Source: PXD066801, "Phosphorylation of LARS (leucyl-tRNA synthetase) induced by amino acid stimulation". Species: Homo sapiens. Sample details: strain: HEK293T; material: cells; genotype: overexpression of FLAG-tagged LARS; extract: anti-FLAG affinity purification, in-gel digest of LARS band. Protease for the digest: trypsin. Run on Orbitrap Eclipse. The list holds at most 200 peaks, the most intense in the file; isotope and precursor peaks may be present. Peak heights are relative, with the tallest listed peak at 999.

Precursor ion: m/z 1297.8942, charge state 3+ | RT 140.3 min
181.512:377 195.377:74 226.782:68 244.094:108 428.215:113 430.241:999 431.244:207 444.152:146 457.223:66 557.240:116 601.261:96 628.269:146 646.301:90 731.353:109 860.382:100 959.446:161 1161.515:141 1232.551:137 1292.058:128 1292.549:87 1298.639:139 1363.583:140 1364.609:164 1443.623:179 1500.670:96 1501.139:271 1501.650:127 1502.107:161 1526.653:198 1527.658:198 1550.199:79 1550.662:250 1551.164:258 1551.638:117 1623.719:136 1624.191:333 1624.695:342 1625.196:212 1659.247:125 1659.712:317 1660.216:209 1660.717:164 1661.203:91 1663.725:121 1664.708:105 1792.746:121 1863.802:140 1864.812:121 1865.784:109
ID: SMNGALAFVDTSDC(cam)TVMN(deam)IAEHYMASDVEWDPTGR
Estimated probability: 85%
Could also be: other (confidence 15%)
Molecular formula: C164H247N43O59S4; Theoretical neutral mass: 3890.6532 Da; Bonds covered: 17 of 34; Order not shown by the fragments: S1-L6, T11-D13, C14-I19, S26-D27, W30-D31, P32-R35
Fragment assignments: 430.241 is y4; 431.244 is y4 isotope; 444.152 is b5-NH3; 557.240 is b6-NH3; 628.269 is b7-NH3; 731.353 is y6; 860.382 is y7; 959.446 is y8; 1161.515 is y10; 1232.551 is y11; 1292.058 is y22^2+; 1292.549 is y22^2+ isotope; 1363.583 is y12; 1443.623 is y25^2+; 1501.139 is y26^2+; 1501.650 is y26^2+ isotope; 1526.653 is y13; 1527.658 is y13 isotope; 1550.662 is y27^2+; 1551.164 is y27^2+ isotope; 1624.191 is y28^2+; 1624.695 is y28^2+ isotope; 1625.196 is y28^2+ 2nd isotope; 1659.712 is y29^2+; 1660.216 is y29^2+ isotope; 1660.717 is y29^2+ 2nd isotope; 1663.725 is y14; 1792.746 is y15; 1863.802 is y16; 1864.812 is y16 isotope